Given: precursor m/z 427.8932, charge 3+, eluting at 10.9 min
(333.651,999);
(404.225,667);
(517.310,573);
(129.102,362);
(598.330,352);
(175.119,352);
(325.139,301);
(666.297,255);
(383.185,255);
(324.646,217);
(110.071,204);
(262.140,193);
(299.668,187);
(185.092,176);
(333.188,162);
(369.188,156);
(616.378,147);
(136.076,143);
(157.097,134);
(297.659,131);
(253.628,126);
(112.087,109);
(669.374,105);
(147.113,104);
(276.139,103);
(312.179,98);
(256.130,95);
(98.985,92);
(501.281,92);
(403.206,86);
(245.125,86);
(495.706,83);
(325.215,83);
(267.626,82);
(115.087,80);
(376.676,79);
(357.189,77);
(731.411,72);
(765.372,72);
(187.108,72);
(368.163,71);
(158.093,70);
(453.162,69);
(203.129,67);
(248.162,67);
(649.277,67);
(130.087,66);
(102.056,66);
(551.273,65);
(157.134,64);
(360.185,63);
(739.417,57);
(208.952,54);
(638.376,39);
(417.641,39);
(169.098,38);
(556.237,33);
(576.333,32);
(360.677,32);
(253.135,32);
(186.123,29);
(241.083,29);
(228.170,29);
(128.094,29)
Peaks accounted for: y1 +R (175.119), y3 +AS (333.188), y4 +A (404.225), y5 +L (517.310), y6 +V (616.378), y7 +D (731.411), b4 (551.273), b4^2 (276.139), b5 +D (666.297), b5^2 (333.651), b6 +V (765.372), b6^2 (383.185), y1-NH3 (158.093), y2-NH3 (245.125), b4-NH3^2 (267.626), b5-NH3 (649.277), b5-H2O^2 (324.646), b5-NH3^2 (325.139), imm E (102.056), imm H (110.071), imm R-NH3 (112.087)
Sequences that fit:
#1 QREHDVLAASR (confidence 99%)
PTMs: none | Mass error: -0.6 ppm | Bond coverage: 6 of 10 | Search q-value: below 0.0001 | From protein: EF-hand domain-containing protein (FRAAL2455, Q0RMZ2) | Measured neutral mass: 1280.658 Da | Order taken from the database: Q1-H4, A9-S10

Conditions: Taxon: Frankia alni ACN14a. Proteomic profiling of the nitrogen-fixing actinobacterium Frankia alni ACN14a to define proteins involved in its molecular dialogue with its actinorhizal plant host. Recorded for this sample: strain: ACN14a. The proteins underwent trypsin digestion. Recorded on Q Exactive.